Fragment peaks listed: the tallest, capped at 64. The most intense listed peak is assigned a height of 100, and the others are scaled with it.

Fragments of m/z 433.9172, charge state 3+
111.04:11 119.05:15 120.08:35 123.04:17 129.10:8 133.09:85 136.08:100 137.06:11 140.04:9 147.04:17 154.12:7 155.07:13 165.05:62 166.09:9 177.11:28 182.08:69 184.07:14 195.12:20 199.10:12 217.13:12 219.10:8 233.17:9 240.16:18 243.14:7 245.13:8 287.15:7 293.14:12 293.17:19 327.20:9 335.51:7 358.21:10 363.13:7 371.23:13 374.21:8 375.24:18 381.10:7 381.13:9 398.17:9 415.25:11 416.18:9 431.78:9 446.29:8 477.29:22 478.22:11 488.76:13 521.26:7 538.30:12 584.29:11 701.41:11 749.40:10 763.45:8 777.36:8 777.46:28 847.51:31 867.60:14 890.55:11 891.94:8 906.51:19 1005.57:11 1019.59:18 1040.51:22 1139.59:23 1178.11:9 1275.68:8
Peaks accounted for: Imm-Y = 136.08 | y_1 = 182.08 | Imm-F = 120.08 | b_6 = 777.46 | b_8 = 1019.59 | b_7 = 890.55 | internal-PFI = 358.21 | b_2^2 = 129.10
Call: KKYPFILEVY
Match confidence: 0.99
Modifications: none
Monoisotopic mass: 1298.7275 Da
Error: +1.8 ppm
Matched intensity: 26%
Bonds covered: 5 of 9
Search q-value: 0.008
From protein: Protein CEBPZOS (CEBPZOS, A8MTT3)
Measured neutral mass: 1298.730 Da

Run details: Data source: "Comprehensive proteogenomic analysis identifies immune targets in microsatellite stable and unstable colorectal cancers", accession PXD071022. The sample was prepared from Homo sapiens. Conditions of this sample: material: primary tumor tissue (colon); clinical group: colorectal adenocarcinoma; extract: HLA class I peptides (W6/32 immunoprecipitation). The experiment did not involve protease digestion of the sample. The mass spectrometer used for acquisition was Orbitrap Ascend.